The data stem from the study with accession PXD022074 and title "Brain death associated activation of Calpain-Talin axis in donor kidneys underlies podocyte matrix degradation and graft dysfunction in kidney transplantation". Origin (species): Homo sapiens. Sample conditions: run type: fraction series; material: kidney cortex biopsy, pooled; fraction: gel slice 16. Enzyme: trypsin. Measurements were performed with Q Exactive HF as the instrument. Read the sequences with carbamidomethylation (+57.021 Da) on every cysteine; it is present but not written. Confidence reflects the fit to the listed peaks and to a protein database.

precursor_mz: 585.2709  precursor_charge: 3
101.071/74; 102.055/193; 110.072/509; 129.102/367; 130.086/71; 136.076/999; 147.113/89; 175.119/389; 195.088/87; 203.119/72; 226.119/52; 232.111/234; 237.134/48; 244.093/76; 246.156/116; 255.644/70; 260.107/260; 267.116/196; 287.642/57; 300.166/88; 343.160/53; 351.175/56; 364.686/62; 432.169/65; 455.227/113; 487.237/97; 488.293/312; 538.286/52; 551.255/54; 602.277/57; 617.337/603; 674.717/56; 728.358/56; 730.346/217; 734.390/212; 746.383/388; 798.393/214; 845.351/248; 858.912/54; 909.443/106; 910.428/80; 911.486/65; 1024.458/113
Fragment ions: 101.071 immonium Q, 102.055 immonium E, 110.072 immonium H, 136.076 immonium Y, 175.119 y1, 195.088 int HG, 244.093 int QD, 246.156 y2, 267.116 a2, 300.166 y5-H2O²⁺, 364.686 y6-H2O²⁺, 432.169 b3, 455.227 y7²⁺, 487.237 y12³⁺, 488.293 y4, 602.277 b5, 617.337 y5, 728.358 y6-H2O, 730.346 b6, 746.383 y6, 845.351 b7, 909.443 y7, 1024.458 y8
Putative peptide: M(+15.99)FHGIQDYEENKAR, 99%
PTMs: oxidation on M1
Error: +1.1 ppm
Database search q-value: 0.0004
From protein: Phytanoyl-CoA dioxygenase, peroxisomal (PHYH, O14832)
Residues: 232-245
Taxon: Homo sapiens
Measured neutral mass: 1752.791 Da